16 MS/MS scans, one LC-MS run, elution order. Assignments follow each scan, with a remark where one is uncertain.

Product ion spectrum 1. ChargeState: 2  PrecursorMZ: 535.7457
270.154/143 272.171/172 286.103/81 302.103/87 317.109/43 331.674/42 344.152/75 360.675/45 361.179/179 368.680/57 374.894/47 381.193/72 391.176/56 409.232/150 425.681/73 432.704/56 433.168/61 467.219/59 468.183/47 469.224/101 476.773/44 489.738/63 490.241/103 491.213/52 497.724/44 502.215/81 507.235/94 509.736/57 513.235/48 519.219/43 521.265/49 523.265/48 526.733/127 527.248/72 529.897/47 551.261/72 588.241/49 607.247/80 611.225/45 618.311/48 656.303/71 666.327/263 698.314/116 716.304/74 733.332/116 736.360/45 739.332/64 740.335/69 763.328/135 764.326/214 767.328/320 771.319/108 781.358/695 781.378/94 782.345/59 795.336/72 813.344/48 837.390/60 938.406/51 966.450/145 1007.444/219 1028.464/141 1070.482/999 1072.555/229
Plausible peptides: no confident match

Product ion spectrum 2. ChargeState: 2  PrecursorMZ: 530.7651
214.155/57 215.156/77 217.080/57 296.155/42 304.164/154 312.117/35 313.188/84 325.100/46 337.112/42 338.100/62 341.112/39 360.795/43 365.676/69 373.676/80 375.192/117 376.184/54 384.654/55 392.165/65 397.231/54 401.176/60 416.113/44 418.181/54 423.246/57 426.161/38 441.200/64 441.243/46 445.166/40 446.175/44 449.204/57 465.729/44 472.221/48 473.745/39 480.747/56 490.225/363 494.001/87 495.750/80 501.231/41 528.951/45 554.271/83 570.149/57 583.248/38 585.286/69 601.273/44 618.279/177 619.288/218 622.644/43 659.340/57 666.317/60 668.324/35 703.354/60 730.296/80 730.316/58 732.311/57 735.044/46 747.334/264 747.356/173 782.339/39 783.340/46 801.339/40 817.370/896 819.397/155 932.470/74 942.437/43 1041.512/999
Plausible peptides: no peptide assigned

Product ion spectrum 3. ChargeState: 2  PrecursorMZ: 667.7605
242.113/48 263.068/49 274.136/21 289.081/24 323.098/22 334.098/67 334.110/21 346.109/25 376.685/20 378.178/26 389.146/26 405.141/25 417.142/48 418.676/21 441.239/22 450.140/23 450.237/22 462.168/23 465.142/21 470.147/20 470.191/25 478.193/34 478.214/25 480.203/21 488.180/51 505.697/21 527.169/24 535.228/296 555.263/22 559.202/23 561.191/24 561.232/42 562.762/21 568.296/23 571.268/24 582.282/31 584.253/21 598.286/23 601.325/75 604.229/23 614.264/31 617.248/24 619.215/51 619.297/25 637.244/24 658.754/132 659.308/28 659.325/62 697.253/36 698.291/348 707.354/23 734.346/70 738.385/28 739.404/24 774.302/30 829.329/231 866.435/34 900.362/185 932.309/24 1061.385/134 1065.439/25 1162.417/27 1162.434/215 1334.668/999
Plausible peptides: not identified

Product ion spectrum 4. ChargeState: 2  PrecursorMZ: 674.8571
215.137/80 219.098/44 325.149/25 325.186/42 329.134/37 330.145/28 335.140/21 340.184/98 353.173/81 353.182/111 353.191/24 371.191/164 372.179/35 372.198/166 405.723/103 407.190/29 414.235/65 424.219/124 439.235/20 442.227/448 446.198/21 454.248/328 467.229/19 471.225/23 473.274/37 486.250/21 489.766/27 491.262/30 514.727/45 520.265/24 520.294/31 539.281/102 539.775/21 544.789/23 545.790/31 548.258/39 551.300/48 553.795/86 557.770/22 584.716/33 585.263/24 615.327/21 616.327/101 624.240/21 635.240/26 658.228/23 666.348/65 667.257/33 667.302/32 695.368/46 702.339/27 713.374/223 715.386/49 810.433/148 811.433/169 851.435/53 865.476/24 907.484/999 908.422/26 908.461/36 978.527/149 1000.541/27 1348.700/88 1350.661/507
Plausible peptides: none found

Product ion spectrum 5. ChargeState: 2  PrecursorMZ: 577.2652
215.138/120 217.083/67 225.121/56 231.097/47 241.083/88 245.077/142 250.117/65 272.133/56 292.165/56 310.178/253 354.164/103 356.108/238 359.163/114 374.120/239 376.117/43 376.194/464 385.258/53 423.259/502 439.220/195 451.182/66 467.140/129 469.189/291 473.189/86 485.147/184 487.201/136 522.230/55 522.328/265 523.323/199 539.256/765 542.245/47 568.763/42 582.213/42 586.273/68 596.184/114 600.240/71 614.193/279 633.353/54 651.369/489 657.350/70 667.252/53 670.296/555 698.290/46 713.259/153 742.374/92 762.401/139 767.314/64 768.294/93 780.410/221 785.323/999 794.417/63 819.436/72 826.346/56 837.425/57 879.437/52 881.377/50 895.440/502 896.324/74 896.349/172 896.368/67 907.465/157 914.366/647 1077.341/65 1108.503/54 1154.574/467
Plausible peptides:
#1 EDEEKTTSSK | moderate
Interpreted peaks:
651.369	y6
374.120	b3
356.108	b3-H2O
780.410	y7
485.147	b4-H2O
245.077	b2
762.401	y7-H2O
217.083	a2
633.353	y6-H2O

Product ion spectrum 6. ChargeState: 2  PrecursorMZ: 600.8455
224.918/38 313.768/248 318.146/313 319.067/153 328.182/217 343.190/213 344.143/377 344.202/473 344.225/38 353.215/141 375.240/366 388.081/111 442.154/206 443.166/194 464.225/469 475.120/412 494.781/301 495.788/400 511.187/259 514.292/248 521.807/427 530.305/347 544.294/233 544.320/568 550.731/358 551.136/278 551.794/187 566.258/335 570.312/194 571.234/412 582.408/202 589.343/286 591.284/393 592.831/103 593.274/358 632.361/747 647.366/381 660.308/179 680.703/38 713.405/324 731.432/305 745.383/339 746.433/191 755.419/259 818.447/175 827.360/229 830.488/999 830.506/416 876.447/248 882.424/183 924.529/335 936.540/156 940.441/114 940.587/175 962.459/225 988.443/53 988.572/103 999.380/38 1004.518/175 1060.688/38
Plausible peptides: not identified

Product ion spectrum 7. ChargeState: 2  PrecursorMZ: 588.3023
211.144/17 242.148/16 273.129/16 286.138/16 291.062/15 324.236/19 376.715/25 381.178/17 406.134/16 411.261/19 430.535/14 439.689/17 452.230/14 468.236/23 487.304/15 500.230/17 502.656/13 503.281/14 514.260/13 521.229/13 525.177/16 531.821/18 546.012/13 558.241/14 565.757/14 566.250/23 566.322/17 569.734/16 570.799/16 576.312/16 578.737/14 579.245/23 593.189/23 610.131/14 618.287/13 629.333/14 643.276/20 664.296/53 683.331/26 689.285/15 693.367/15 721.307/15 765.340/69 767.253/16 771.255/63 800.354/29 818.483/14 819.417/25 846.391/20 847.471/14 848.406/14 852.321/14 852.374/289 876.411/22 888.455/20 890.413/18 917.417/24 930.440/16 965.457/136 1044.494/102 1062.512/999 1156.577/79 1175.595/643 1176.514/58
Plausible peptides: no peptide assigned

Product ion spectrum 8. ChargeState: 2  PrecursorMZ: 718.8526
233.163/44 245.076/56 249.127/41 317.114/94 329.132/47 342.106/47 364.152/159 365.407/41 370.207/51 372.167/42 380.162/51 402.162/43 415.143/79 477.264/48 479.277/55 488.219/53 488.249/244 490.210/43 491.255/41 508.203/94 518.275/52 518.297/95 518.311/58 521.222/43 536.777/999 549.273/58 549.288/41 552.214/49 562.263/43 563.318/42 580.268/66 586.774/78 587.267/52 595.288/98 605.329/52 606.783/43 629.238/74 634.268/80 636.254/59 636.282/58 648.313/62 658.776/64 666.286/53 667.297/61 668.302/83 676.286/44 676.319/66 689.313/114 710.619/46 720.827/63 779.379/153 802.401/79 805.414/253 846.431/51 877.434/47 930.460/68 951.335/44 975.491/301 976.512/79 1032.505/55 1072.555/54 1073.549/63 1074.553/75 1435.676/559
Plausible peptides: unknown

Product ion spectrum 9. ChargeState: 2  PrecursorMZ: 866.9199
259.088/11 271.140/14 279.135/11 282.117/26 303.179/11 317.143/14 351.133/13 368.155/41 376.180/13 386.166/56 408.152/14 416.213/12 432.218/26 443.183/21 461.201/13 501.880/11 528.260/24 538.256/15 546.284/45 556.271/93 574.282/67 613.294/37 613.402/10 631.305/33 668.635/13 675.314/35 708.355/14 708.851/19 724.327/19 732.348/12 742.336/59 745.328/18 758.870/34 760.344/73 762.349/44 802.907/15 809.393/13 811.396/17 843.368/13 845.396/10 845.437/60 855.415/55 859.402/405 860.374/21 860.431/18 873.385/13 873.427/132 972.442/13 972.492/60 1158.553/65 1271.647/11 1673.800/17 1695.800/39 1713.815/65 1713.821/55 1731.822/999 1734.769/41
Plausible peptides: no peptide assigned

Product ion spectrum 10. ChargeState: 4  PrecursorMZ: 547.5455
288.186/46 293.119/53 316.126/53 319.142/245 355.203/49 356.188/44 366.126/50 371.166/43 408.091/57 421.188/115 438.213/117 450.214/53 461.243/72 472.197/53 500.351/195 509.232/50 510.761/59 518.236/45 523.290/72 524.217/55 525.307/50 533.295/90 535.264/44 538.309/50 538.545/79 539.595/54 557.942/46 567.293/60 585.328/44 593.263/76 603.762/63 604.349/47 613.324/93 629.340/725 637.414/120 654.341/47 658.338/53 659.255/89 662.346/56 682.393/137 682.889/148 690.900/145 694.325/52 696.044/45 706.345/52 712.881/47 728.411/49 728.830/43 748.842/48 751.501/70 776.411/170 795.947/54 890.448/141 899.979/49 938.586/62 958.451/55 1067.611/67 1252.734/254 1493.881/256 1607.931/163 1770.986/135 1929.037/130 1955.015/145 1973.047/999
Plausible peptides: no confident match

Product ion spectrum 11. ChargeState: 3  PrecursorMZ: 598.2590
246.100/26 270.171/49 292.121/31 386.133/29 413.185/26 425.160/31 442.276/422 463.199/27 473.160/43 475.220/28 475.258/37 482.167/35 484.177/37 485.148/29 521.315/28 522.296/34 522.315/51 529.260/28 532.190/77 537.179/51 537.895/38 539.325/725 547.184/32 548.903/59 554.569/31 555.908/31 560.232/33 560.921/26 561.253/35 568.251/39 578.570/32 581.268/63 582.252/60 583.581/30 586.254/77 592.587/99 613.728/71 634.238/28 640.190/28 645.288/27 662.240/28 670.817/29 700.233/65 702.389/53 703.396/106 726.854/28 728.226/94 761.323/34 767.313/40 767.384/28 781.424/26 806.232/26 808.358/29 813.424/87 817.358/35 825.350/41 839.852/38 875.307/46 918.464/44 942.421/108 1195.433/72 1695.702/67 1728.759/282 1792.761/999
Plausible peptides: no peptide assigned

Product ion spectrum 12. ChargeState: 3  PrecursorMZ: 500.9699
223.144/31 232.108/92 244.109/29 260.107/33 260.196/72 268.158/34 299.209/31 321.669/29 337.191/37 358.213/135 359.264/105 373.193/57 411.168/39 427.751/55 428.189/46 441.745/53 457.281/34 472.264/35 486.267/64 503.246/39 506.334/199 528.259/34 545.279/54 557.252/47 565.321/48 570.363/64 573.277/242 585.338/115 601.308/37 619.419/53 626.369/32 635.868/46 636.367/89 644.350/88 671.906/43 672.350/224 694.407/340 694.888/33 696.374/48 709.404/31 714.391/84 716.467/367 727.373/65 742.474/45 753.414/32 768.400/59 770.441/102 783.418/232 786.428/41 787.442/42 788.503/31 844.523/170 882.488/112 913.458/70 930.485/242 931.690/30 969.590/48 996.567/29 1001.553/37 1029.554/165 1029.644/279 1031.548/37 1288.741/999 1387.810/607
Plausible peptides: no reliable match

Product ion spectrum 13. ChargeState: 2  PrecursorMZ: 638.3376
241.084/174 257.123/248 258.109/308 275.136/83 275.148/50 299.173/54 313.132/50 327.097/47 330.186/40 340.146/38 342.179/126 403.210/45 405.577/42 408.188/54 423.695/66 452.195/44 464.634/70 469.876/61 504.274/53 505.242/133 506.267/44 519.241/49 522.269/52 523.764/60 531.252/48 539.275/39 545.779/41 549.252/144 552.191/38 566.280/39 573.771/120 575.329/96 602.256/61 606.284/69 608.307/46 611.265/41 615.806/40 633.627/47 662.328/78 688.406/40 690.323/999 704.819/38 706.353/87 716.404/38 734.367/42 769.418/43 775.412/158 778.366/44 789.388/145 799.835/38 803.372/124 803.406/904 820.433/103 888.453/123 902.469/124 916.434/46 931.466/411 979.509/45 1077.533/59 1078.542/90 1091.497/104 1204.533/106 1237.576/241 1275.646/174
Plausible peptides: no confident match

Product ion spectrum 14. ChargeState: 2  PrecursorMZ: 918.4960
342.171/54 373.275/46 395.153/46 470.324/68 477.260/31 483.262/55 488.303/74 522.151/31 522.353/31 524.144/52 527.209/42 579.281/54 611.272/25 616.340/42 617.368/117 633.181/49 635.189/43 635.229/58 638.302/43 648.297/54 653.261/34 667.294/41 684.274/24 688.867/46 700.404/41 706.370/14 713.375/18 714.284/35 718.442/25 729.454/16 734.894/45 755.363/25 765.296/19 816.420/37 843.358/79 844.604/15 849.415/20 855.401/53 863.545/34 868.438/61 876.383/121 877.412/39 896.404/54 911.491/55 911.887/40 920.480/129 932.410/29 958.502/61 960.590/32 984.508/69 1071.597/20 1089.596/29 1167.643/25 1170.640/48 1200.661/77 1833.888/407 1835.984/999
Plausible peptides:
#1 FPSNTTTQIQFTPLIK | weak
Interpreted peaks:
1835.984	parent
648.297	b6
373.275	y3
877.412	b8
718.442	y6
849.415	a8

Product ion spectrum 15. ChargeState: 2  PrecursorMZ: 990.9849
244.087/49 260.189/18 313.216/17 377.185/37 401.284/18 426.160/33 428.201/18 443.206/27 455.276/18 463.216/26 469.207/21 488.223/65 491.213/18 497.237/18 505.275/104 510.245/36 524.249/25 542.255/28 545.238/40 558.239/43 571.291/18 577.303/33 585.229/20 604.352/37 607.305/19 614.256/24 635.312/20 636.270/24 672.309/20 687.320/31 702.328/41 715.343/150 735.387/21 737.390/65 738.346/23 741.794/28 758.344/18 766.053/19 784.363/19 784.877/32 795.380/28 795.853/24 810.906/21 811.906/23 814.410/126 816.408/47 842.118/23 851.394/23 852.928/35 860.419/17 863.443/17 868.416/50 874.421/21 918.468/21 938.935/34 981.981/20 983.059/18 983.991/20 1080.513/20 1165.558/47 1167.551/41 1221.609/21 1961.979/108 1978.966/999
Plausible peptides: unidentified

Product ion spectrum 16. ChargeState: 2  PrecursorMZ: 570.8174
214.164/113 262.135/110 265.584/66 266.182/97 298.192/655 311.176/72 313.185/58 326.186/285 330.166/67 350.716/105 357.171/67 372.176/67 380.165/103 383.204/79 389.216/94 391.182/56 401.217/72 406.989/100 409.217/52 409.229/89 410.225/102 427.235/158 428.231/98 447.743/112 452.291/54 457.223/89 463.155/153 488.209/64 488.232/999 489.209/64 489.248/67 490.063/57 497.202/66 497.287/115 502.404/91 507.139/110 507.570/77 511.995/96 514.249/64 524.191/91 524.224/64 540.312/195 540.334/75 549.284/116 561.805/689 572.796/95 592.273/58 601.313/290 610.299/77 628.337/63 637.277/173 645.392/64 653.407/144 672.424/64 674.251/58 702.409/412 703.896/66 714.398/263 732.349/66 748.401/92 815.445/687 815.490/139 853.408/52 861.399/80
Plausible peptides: unknown

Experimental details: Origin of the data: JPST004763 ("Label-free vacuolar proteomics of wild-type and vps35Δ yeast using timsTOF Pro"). Material from Saccharomyces cerevisiae was analysed. The protein sample was treated with trypsin for digestion. Data acquired on timsTOF Pro.